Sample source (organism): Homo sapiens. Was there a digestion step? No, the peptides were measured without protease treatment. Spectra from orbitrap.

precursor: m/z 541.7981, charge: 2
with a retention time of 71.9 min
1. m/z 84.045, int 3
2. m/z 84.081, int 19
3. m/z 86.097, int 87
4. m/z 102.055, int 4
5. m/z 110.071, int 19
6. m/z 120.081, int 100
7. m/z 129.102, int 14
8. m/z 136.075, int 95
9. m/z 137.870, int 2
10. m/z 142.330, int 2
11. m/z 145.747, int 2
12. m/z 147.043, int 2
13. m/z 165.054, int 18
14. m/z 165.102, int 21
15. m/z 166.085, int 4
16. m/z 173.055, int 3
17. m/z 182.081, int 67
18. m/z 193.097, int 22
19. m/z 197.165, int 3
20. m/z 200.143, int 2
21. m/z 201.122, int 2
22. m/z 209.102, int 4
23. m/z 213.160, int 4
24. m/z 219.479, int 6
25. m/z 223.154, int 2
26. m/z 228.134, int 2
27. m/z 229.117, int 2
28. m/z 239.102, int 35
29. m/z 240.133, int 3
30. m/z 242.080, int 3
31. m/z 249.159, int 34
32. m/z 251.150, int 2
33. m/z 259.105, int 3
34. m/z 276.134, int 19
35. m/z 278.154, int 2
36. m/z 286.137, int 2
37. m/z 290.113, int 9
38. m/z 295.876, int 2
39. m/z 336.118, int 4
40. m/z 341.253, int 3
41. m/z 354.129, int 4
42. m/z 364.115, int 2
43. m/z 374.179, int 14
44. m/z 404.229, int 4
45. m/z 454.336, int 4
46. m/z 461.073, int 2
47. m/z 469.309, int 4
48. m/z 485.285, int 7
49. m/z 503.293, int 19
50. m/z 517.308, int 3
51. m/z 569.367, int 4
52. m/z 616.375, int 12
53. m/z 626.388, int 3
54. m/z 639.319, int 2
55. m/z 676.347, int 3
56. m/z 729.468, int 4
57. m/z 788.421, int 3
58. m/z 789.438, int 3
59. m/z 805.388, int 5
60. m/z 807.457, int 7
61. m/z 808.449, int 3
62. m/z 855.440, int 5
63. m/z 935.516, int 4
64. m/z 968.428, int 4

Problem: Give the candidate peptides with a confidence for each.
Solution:
1. FQKVILDGY, 99%

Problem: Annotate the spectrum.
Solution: 84.045: Q-NH3 immonium; 84.081: K-NH3 immonium; 86.097: L/I immonium; 120.081: F immonium; 136.075: Y immonium; 173.055: internal DG; 182.081: y1; 201.122: internal LD-CO; 213.160: internal VI; 229.117: internal LD; 239.102: y2; 259.105: b2-NH3; 276.134: b2; 286.137: internal LDG; 336.118: y3-H2O; 341.253: internal KVI; 354.129: y3; 404.229: b3; 454.336: internal KVIL; 485.285: b4-H2O; 503.293: b4; 616.375: b5; 729.468: b6; 807.457: y7; 935.516: y8

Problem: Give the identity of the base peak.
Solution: It is F immonium at m/z 120.081: the immonium ion of phenylalanine.

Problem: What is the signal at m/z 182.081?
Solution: You are looking at y1 at m/z 182.081, which corresponds to the last residue (Y), charge 1+.

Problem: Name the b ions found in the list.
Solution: b2, b3, b4, b5 and b6.